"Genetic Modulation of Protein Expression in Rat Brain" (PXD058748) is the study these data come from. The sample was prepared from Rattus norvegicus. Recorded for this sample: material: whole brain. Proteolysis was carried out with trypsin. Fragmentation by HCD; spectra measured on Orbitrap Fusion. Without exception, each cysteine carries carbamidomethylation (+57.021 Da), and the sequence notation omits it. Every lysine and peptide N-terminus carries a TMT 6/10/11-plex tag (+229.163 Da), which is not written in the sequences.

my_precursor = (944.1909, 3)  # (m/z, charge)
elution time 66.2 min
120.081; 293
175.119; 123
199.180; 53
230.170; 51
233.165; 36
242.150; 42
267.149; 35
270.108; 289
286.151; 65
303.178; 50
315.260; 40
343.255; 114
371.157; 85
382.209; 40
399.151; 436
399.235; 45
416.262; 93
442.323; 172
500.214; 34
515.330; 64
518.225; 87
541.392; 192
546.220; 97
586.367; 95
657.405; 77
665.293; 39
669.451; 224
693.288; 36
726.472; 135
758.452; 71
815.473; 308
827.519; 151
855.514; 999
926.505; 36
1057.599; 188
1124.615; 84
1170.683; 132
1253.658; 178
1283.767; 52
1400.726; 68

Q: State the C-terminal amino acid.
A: R, arginine.

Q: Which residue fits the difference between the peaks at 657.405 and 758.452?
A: Between the peaks lies a gap of 101.047, matching threonine (T), for which the residue mass is 101.048.

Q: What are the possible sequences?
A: IVVQGEPGDEFFIILEGTAAVLQR
Conf.: secure
Could also be: none

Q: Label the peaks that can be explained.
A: 175.119 is y1, 303.178 is y2, 416.262 is y3, 515.330 is y4, 586.367 is y5, 657.405 is y6, 758.452 is y7, 815.473 is y8, 1057.599 is y10, 1170.683 is y11, 1283.767 is y12, 343.255 is b1, 442.323 is b2, 541.392 is b3, 669.451 is b4, 726.472 is b5, 855.514 is b6, 1124.615 is b9, 1253.658 is b10, 1400.726 is b11, 286.151 is y2-NH3, 399.235 is y3-NH3, 926.505 is y9-H2O, 315.260 is a1, 827.519 is a6, 242.150 is internal LQ, 270.108 is internal PGD, 399.151 is internal EPGD, 546.220 is internal PGDEF, 693.288 is internal PGDEFF, 120.081 is imm. F, 230.170 is whole tag

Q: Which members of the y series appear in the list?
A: y1, y2, y3, y4, y5, y6, y7, y8, y10, y11 and y12.